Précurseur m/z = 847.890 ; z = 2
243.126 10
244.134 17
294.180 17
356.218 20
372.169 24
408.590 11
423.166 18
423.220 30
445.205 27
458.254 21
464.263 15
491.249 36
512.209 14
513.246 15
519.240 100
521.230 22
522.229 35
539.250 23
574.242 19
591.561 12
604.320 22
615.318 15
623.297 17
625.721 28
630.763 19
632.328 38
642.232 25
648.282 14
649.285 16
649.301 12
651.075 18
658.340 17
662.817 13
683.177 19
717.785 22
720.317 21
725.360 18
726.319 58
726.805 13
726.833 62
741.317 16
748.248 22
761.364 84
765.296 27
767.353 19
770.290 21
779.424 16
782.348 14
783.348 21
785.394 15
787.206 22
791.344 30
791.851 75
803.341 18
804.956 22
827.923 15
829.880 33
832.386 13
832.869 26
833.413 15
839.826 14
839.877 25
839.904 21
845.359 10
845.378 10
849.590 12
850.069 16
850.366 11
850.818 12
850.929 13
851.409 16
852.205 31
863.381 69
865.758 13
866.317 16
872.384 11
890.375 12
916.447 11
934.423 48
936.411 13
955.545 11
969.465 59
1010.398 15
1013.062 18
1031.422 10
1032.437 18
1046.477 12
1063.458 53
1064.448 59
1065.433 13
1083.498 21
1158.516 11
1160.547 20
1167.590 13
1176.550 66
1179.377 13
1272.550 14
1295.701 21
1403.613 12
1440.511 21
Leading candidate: IEEFIEAHSTDEFK
Reliability: leaning, 65%
Close rivals: IEEFLEAHSTDEFK (doubtful, 30%)
The sequence fits with Ile and with Leu.
Peak annotations (first sequence):
  294.18 y2
  372.17 b3
  423.22 y3
  491.25 a4
  519.24 b4
  521.23 y4-17
  632.33 b5
  726.32 y6
  726.83 y12^2
  761.36 b6
  782.35 y13-18^2
  791.34 y13^2
  832.39 b7
  845.38 y7-18
  863.38 y7
  934.42 y8
  969.47 b8
  1063.46 y9
  1158.52 y10-18
  1176.55 y10
  1272.55 b11

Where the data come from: Sample conditions: organism: Macaca fascicularis; material: sperm. enzyme=trypsin. Tandem mass spectra were obtained on timsTOF Pro.